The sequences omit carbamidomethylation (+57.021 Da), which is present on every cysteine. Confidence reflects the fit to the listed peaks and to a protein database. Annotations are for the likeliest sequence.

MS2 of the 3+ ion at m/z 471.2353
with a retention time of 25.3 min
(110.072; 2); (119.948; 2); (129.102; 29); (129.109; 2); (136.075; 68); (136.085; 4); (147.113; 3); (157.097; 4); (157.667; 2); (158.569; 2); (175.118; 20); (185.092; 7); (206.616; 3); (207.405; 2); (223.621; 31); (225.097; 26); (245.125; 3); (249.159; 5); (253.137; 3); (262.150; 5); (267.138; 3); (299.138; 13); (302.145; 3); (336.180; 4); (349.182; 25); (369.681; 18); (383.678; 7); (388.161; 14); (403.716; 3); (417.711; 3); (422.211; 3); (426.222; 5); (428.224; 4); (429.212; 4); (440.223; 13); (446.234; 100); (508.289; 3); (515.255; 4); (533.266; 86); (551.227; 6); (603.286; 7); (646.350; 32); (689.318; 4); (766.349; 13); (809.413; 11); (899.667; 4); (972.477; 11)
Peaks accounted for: 110.072 imm(H); 136.075 imm(Y); 157.097 int SP-CO; 175.118 y1; 185.092 int SP; 223.621 y4++; 225.097 int SH; 245.125 y2-NH3; 262.150 y2; 267.138 y5++; 302.145 b5++; 349.182 y3; 383.678 b6++; 388.161 int SHY; 422.211 b4-H2O; 428.224 y4-H2O; 429.212 y4-NH3; 440.223 b4; 446.234 y4; 515.255 y5-H2O; 533.266 y5; 551.227 int SHYY; 603.286 b5; 646.350 y6; 766.349 b6; 809.413 y7; 972.477 y8
Candidates, best first:
* SKSHYYISPSSR 99%
Modified residues: none
Chemical formula: C62H94N18O20
Monoisotopic mass: 1410.6892 Da
Precursor mass error: -3.6 ppm
Source protein: Guanine nucleotide exchange factor for Rab-3A (RAB3IL1, Q8TBN0)
Position in protein: 320-331
Protein's organism: Homo sapiens
Neutral mass: 1410.684 Da
Residues whose order the peaks leave open: S1-H4

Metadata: The sample analysed here came from Homo sapiens. The fragmentation method was HCD.